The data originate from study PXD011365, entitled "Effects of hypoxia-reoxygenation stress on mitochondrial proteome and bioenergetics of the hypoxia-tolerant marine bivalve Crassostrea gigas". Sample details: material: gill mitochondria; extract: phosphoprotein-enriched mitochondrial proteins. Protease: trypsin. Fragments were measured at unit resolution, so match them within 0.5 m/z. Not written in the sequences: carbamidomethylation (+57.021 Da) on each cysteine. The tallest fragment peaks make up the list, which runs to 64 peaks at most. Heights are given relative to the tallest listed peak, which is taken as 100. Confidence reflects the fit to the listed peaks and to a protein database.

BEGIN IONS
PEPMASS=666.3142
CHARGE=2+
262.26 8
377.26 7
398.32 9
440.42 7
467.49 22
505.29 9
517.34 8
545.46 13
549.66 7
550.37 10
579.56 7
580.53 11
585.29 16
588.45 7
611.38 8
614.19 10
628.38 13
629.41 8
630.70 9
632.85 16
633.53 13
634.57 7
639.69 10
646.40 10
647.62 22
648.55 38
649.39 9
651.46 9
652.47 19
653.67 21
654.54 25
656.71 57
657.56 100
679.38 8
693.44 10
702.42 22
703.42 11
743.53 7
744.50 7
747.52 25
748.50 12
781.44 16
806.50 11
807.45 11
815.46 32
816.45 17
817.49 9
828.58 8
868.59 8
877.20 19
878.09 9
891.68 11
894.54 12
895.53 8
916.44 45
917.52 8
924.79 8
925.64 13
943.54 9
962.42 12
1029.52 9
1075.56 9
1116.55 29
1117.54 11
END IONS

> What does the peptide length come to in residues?
Its length is 11 residues.

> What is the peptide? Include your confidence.
SQSLTFYQDSR (99%)

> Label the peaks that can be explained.
y2+ = 262.26, y3+ = 377.26, y4+ = 505.29, y6+ = 815.46, y7+ = 916.44, y8+ = 1029.52, y9+ = 1116.55, b5+ = 517.34, b4-H2O+ = 398.32, b6-H2O+ = 646.40, p-H2O++ = 657.56, y6+ 13C = 816.45, y7+ 13C = 917.52, y9+ 13C = 1117.54

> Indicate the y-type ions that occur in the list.
y2, y3, y4, y6, y7, y8 and y9.